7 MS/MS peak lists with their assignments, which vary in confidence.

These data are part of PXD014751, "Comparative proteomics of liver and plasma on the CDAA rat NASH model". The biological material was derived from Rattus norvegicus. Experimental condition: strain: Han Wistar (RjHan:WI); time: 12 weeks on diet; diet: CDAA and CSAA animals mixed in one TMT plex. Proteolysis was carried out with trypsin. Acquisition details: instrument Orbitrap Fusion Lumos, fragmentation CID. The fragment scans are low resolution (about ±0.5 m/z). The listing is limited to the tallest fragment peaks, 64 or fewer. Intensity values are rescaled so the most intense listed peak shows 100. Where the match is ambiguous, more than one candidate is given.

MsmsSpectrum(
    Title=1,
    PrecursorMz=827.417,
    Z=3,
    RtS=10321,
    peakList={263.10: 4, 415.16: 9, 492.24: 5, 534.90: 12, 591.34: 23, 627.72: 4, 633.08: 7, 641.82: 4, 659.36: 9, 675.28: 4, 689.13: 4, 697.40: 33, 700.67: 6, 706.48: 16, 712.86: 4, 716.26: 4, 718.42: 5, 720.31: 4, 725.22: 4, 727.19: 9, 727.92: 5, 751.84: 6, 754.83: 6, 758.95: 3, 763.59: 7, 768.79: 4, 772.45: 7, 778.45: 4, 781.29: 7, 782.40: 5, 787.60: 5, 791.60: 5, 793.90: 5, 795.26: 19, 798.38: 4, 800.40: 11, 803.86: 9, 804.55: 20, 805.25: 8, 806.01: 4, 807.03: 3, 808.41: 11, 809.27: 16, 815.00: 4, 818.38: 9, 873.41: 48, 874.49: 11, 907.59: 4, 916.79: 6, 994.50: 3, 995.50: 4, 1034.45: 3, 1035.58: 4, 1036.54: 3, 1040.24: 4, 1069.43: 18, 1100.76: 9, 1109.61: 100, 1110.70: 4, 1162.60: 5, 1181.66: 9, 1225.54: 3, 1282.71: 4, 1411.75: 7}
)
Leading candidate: [+229.1629]-GQPGDQQQLTEPVPFHTQPF (90%)
Precursor neutral mass: 2479.229 Da
Assigned peaks: 263.10 -> y2+ | 492.24 -> y4+ | 873.41 -> y7+ | 1069.43 -> y9+ | 415.16 -> b2+ | 534.90 -> b8++ | 1181.66 -> b9+ | 1282.71 -> b10+ | 1411.75 -> b11+ | 706.48 -> b11++ | 754.83 -> b12++ | 804.55 -> b13++ | 1109.61 -> b18++ | 697.40 -> b11-H2O++ | 1100.76 -> b18-H2O++ | 795.26 -> b6-NH3+ or b13-H2O++ | 874.49 -> y7+ iso1

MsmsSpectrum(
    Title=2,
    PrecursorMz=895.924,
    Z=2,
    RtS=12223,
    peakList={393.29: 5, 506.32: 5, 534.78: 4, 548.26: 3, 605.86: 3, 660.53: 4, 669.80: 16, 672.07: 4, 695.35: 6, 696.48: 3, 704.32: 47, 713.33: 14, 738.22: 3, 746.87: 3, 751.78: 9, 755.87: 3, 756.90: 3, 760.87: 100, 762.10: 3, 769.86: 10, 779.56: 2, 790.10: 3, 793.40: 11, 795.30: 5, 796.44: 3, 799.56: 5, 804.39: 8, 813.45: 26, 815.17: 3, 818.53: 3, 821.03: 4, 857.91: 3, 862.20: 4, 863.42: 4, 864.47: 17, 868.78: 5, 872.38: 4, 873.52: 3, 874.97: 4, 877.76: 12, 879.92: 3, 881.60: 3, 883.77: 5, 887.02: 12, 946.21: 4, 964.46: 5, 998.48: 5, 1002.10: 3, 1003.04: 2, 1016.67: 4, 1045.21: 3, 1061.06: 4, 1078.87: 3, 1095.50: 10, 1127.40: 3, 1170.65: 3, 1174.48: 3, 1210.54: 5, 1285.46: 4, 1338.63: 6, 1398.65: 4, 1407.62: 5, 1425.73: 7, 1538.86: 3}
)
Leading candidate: [+229.1629]-YIGTEGGGMDQSISF (99%)
Precursor neutral mass: 1789.833 Da
Assigned peaks: 998.48 -> y10+ | 1127.40 -> y11+ | 1285.46 -> y13+ | 1398.65 -> y14+ | 393.29 -> b1+ | 506.32 -> b2+ | 793.40 -> b5+ | 964.46 -> b8+ | 1095.50 -> b9+ | 1338.63 -> b11+ | 1425.73 -> b12+ | 1538.86 -> b13+ | 1407.62 -> b12-H2O+ | 887.02 -> parent-H2O++

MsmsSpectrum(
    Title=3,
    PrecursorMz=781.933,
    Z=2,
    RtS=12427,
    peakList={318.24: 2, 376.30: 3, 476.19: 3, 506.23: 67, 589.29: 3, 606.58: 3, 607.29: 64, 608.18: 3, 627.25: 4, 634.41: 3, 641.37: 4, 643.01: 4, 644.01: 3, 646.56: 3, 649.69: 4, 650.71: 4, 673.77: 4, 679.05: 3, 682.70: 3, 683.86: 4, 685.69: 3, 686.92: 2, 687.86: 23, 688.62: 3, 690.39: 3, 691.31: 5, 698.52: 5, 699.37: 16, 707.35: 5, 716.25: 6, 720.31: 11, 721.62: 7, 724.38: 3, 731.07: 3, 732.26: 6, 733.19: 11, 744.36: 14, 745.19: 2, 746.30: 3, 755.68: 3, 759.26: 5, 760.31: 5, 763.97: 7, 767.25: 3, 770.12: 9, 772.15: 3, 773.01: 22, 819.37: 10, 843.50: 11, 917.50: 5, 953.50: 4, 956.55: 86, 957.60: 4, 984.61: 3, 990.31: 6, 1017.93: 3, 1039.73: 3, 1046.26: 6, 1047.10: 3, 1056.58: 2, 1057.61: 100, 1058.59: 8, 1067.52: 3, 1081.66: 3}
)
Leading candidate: [+229.1629]-EANSIVITPGYGL (80%)
Precursor neutral mass: 1561.851 Da
Assigned peaks: 506.23 -> y5+ | 607.29 -> y6+ | 720.31 -> y7+ | 819.37 -> y8+ | 744.36 -> b5+ | 843.50 -> b6+ | 956.55 -> b7+ | 1057.61 -> b8+ | 589.29 -> y6-H2O+ | 773.01 -> parent-H2O++ | 608.18 -> y6+ iso1 | 745.19 -> b5+ iso1 | 957.60 -> b7+ iso1 | 1058.59 -> b8+ iso1

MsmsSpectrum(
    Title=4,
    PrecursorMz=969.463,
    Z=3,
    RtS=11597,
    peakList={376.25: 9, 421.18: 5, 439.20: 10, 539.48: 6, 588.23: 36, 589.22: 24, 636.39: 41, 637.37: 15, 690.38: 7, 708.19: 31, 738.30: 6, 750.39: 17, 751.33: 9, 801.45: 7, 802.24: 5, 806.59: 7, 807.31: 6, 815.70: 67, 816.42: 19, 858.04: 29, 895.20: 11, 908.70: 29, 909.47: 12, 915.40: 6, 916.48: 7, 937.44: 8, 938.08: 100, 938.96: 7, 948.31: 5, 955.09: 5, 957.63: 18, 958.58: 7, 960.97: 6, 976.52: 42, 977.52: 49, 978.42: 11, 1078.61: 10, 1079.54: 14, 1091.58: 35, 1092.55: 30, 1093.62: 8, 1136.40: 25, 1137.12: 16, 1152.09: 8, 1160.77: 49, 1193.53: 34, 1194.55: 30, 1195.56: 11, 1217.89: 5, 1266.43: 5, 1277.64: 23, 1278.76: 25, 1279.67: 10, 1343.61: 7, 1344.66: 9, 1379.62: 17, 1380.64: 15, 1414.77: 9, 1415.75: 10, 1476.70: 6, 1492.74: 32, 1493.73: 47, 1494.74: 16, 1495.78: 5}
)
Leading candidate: [+229.1629]-ENN[+0.9840]NVNYDWIHWDPENPYK[+229.1629] (60%); or [+229.1629]-EN[+0.9840]NNVNYDWIHWDPENPYK[+229.1629] (25%); or [+229.1629]-ENNN[+0.9840]VNYDWIHWDPENPYK[+229.1629] (10%)
The peaks do not settle the modification site.
Precursor neutral mass: 2905.367 Da
Assigned peaks (best match): 376.25 -> y1+ | 539.48 -> y2+ | 636.39 -> y3+ | 750.39 -> y4+ | 976.52 -> y6+ | 1091.58 -> y7+ | 1277.64 -> y8+ | 1414.77 -> y9+ | 708.19 -> y9++ | 1217.89 -> y17++ | 588.23 -> b3+ | 801.45 -> b5+ | 915.40 -> b6+ | 1078.61 -> b7+ | 1193.53 -> b8+ | 1379.62 -> b9+ | 690.38 -> b9++ | 1492.74 -> b10+ | 815.70 -> b11++ | 908.70 -> b12++ | 1136.40 -> b16++ | 637.37 -> y3+ iso1 | 751.33 -> y4+ iso1 | 1092.55 -> y7+ iso1 | 1194.55 -> b8+ iso1 | 1380.64 -> b9+ iso1

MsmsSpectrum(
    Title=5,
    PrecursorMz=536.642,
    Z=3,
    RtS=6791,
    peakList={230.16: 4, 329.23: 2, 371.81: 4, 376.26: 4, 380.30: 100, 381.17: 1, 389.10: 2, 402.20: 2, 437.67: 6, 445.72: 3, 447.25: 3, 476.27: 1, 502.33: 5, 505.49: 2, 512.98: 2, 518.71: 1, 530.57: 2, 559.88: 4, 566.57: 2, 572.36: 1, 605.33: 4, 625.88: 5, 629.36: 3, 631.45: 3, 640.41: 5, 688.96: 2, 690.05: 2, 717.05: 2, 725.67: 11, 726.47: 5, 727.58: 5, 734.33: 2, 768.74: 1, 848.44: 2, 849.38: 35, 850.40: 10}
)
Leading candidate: [+229.1629]-VFEEDIGGRK[+229.1629] (99%)
Precursor neutral mass: 1606.904 Da
Assigned peaks: 376.26 -> y1+ | 380.30 -> y5++ | 437.67 -> y6++ | 502.33 -> y7++ | 640.41 -> y9++ | 605.33 -> b3+ | 734.33 -> b4+ | 849.38 -> b5+ | 629.36 -> y4-NH3+ | 631.45 -> y9-H2O++ | 850.40 -> b5+ iso1

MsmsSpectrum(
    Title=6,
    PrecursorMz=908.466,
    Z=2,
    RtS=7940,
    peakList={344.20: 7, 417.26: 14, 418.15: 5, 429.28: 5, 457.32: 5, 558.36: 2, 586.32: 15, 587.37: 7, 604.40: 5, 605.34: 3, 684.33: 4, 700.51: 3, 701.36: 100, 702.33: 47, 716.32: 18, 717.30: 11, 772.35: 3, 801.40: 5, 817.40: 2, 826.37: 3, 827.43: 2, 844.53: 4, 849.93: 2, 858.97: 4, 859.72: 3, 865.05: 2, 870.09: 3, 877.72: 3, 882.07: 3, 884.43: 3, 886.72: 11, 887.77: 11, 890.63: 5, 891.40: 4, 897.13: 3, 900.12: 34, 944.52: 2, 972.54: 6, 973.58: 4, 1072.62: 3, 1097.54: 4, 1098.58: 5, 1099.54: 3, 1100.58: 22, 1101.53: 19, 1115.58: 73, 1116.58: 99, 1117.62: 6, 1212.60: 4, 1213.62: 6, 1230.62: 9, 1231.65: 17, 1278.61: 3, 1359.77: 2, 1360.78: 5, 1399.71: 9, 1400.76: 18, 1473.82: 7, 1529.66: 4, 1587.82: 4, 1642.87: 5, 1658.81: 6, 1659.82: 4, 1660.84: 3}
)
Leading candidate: [+229.1629]-NLEN[+0.9840]GTLQPSDLER (99%)
Precursor neutral mass: 1814.917 Da
Assigned peaks: 417.26 -> y3+ | 716.32 -> y6+ | 844.53 -> y7+ | 1115.58 -> y10+ | 1230.62 -> y11+ | 1359.77 -> y12+ | 344.20 -> b1+ | 457.32 -> b2+ | 586.32 -> b3+ | 701.36 -> b4+ | 972.54 -> b7+ | 1100.58 -> b8+ | 1399.71 -> b11+ | 826.37 -> y7-H2O+ | 1097.54 -> y10-H2O+ | 1098.58 -> y10-NH3+ | 1212.60 -> y11-H2O+ | 1213.62 -> y11-NH3+ | 684.33 -> b4-NH3+ | 429.28 -> a2+ | 944.52 -> a7+ | 1072.62 -> a8+ | 418.15 -> y3+ iso1 | 587.37 -> b3+ iso1 | 702.33 -> b4+ iso1 | 717.30 -> y6+ iso1 | 973.58 -> b7+ iso1 | 1099.54 -> y10-NH3+ iso1 | 1101.53 -> b8+ iso1

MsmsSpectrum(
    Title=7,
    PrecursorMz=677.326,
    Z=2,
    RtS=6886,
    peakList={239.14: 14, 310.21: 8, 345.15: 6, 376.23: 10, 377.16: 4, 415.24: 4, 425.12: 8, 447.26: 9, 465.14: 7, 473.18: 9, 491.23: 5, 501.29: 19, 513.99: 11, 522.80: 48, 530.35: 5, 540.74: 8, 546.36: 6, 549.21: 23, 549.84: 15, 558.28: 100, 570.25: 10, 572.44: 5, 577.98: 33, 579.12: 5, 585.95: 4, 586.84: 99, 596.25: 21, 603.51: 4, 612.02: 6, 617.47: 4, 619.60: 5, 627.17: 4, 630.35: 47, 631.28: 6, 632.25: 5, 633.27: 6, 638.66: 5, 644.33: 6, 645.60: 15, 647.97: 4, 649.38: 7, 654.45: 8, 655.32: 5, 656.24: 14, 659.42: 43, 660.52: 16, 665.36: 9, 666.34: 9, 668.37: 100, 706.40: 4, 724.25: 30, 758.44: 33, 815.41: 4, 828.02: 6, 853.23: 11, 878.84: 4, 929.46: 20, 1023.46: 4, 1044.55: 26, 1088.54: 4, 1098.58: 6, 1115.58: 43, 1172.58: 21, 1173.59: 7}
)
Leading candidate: [+229.1629]-TGLEQGNDAGY (99%)
Precursor neutral mass: 1352.637 Da
Assigned peaks: 239.14 -> y2+ | 310.21 -> y3+ | 425.12 -> y4+ | 596.25 -> y6+ | 724.25 -> y7+ | 853.23 -> y8+ | 1023.46 -> y10+ | 501.29 -> b3+ | 630.35 -> b4+ | 758.44 -> b5+ | 815.41 -> b6+ | 929.46 -> b7+ | 1044.55 -> b8+ | 1115.58 -> b9+ | 1172.58 -> b10+ | 706.40 -> y7-H2O+ | 1098.58 -> b9-NH3+ | 668.37 -> parent-H2O++ | 631.28 -> b4+ iso1 | 1173.59 -> b10+ iso1